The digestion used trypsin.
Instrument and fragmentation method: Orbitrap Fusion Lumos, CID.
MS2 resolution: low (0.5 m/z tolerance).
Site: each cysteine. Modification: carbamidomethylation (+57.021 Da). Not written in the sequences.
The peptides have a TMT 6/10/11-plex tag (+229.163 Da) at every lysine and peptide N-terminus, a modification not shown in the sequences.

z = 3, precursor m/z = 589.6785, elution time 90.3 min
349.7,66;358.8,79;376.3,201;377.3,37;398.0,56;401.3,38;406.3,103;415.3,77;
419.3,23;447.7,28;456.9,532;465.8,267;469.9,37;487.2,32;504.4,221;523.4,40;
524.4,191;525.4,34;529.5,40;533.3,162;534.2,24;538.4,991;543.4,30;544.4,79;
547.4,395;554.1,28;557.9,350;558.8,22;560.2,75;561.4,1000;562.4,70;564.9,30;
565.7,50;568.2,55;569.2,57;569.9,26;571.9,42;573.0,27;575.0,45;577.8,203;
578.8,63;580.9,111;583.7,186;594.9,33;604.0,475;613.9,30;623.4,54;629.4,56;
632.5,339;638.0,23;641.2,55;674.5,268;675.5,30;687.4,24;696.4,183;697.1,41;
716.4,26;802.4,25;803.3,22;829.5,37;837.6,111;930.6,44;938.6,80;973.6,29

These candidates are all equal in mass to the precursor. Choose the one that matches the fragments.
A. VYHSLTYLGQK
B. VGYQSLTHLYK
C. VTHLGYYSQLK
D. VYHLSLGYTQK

The answer is A, VYHSLTYLGQK. Matching the b and y ions to the spectrum gives 21 for A, 3 for B, 3 for C and 11 for D.

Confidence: secure
Interpreted peaks:
561.4 → y3
538.4 → b7-H2O²⁺
456.9 → b6-H2O²⁺
604.0 → b8²⁺
547.4 → b7²⁺
632.5 → b9²⁺
674.5 → y4
465.8 → b6²⁺
504.4 → y2
376.3 → y1
583.7 → precursor-H2O³⁺
696.4 → b10²⁺
837.6 → y5
406.3 → b5-H2O²⁺
938.6 → y6
415.3 → b5²⁺
562.4 → y3+i
629.4 → b3
930.6 → b6
469.9 → y6²⁺
829.5 → b5
377.3 → y1+i
543.4 → y3-H2O
675.5 → y4+i
716.4 → b4
419.3 → y5²⁺